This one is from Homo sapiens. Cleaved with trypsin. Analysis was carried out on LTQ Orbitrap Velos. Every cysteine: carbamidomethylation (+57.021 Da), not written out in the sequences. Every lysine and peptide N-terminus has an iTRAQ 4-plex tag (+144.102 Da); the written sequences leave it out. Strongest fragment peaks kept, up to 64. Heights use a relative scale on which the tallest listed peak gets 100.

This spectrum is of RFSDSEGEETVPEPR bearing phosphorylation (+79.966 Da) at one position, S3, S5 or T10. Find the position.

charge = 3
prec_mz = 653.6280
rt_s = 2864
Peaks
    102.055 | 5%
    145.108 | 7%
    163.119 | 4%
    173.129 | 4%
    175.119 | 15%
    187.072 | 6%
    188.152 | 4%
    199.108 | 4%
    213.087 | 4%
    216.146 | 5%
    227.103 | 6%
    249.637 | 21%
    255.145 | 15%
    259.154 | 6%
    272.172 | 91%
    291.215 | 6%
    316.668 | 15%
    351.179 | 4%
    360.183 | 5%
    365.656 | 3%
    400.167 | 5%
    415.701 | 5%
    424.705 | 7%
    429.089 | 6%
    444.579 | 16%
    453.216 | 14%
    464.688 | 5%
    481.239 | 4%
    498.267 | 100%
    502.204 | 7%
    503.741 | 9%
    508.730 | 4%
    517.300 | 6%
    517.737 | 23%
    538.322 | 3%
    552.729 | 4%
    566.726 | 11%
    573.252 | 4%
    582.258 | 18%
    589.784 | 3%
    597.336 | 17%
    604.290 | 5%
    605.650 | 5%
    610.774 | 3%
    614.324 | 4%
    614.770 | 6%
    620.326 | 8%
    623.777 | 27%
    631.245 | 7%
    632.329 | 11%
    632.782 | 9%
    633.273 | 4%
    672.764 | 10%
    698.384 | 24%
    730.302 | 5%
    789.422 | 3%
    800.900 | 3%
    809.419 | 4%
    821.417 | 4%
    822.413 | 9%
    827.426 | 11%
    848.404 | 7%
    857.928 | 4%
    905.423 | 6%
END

The site of modification is S3; the peptide is RFS[+79.9663]DSEGEETVPEPR. Agreement with b4^2+ at 365.656 and b4 at 730.302 is found for S3 but not for S5. For b8^2+ at 566.726, y6 at 698.384 and y7 at 827.426, S3 gives a match and placement on T10 gives none.

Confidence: firm, 99%
Explained peaks: y4 = 498.267 | y2 = 272.172 | y6 = 698.384 | b8-H3PO4^2+ = 517.737 | y4^2+ = 249.637 | b9-H3PO4^2+ = 582.258 | y5 = 597.336 | y2-NH3 = 255.145 | y1 = 175.119 | b4-H3PO4^2+ = 316.668 | b7-H3PO4^2+ = 453.216 | b4-H3PO4 = 632.329 | y7 = 827.426 | b8^2+ = 566.726 | b10-H2O^2+ = 672.764 | b10-H3PO4^2+ = 632.782 | b6-H3PO4 = 848.404 | b7^2+ = 502.204 | tag ion = 145.108 | b9^2+ = 631.245 | b6-H3PO4^2+ = 424.705 | b3-H3PO4^2+ = 259.154 | EG internal = 187.072 | b3-H3PO4 = 517.300 | b7-H3PO4 = 905.423 | PE internal = 227.103 | b6-H2O^2+ = 464.688 | b5-H3PO4^2+ = 360.183 | imm. E = 102.055 | b5-H2O^2+ = 400.167 | b4 = 730.302 | b10-H3PO4^2+ M+1 = 633.273 | PE-CO internal = 199.108 | y7-H2O = 809.419 | y4-NH3 = 481.239 | b4^2+ = 365.656